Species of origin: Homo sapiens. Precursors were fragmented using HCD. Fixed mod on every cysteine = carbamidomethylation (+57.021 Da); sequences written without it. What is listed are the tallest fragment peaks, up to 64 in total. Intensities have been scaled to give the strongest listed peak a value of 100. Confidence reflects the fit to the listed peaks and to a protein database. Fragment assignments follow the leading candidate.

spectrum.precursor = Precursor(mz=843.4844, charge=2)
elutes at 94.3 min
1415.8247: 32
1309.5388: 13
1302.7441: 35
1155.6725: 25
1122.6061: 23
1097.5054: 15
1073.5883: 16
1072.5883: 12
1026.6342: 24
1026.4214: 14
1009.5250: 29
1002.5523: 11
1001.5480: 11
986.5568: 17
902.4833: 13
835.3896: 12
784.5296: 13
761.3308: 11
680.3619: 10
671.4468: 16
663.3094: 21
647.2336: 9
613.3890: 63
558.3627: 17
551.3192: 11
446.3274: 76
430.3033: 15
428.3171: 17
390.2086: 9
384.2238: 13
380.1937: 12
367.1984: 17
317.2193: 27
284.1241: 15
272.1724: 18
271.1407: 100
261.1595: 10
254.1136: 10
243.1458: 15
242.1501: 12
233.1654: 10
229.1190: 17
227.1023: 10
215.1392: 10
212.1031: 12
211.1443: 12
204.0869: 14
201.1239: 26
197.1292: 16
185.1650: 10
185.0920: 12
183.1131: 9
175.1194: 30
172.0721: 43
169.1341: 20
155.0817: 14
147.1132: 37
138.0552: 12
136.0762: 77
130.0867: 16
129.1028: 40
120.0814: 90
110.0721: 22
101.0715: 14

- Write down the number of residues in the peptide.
  Residue count: 15.

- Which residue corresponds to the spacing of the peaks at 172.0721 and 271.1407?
  The two peaks differ by 99.0686; this matches valine (V), residue mass 99.0684.

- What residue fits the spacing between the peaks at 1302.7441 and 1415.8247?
  The residue matching the gap of 113.0806 is leucine or isoleucine (L/I), residue mass 113.0841.

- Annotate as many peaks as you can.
  147.11 y1, 317.22 y3, 430.30 y4, 558.36 y5, 671.45 y6, 784.53 y7, 1026.63 y9, 1155.67 y10, 1302.74 y11, 1415.82 y12, 172.07 b2, 271.14 b3, 384.22 b4, 129.10 y1-H2O, 130.09 y1-NH3, 254.11 b3-NH3, 367.20 b4-NH3, 243.15 a3, 101.07 Imm-Q, 120.08 Imm-F

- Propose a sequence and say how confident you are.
  NGVLFENQLLQIGLK [99%]